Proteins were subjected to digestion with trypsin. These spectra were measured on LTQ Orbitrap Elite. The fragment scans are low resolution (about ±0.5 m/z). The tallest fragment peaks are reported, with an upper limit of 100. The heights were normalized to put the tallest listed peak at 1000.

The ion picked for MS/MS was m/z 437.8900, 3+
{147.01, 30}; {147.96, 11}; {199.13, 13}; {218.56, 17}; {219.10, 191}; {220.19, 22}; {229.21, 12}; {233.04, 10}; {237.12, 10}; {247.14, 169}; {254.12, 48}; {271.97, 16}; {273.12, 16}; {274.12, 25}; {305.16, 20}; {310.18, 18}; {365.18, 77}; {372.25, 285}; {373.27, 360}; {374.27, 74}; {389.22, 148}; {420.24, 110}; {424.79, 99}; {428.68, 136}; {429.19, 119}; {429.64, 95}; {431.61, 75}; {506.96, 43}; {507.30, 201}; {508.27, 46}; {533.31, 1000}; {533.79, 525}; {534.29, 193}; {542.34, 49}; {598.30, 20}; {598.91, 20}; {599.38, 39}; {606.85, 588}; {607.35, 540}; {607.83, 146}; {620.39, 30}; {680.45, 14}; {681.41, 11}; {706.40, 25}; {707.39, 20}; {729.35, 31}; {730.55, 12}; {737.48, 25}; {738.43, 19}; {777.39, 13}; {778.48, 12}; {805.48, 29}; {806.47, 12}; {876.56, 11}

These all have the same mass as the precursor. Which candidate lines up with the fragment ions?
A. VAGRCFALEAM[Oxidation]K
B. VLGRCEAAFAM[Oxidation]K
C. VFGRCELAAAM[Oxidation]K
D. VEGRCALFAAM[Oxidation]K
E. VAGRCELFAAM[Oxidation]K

C: VFGRCELAAAM[Oxidation]K. Counting the matched b and y ions gives 7 for A, 5 for B, 13 for C, 10 for D and 8 for E.

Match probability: 0.99
Fragment assignments:
y1: 147.01
a2: 219.10
b2: 247.14
y5++: 254.12
y3: 365.18
y5: 507.30
y5 isotope: 508.27
y10++: 533.31
y11++: 606.85
y6: 620.39
b7: 805.48
b7 isotope: 806.47